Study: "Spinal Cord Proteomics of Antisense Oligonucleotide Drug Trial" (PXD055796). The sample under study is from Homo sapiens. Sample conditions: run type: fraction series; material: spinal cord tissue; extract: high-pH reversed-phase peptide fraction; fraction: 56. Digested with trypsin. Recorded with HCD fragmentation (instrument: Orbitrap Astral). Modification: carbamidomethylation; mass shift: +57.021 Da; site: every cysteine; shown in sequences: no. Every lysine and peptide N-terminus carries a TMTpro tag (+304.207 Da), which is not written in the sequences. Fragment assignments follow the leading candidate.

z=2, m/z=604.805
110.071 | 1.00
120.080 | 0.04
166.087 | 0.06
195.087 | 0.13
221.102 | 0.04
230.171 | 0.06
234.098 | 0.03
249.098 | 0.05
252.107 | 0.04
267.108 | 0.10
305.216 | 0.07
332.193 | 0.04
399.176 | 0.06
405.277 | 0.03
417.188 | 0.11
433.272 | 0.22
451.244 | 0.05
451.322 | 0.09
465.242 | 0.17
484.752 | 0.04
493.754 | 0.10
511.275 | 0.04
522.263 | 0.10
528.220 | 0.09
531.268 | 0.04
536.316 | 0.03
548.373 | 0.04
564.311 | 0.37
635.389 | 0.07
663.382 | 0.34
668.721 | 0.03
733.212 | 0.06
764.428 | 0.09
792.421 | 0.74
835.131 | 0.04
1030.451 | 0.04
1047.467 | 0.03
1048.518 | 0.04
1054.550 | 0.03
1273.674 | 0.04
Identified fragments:
110.071 immonium H
120.080 immonium F
166.087 y1
195.087 internal HG
249.098 internal EH-18
252.107 internal HGG
267.108 internal EH
399.176 y4-18
405.277 a1
417.188 y4
433.272 b1
465.242 b5(2+)
484.752 b6-18(2+)
493.754 b6(2+)
522.263 b7(2+)
528.220 y5-18
536.316 a2
564.311 b2
635.389 a3
663.382 b3
764.428 a4
792.421 b4
Proposed peptide: QMVEHGGF
Probability: 99%
Lower-ranked matches: none
PTMs: only the fixed ones
Chemical formula: C47[13C]7H82N12[15N]2O15S
Theoretical neutral mass: 1207.5980 Da
Intensity explained: 83%
Bond coverage: 7 of 7
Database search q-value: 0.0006
Protein match: Cytoplasmic dynein 1 heavy chain 1 (DYNC1H1, Q14204)
Location: 2685-2692
Measured neutral mass: 1207.595 Da
Cleavage: one end was not made by the enzyme
Order taken from the database: none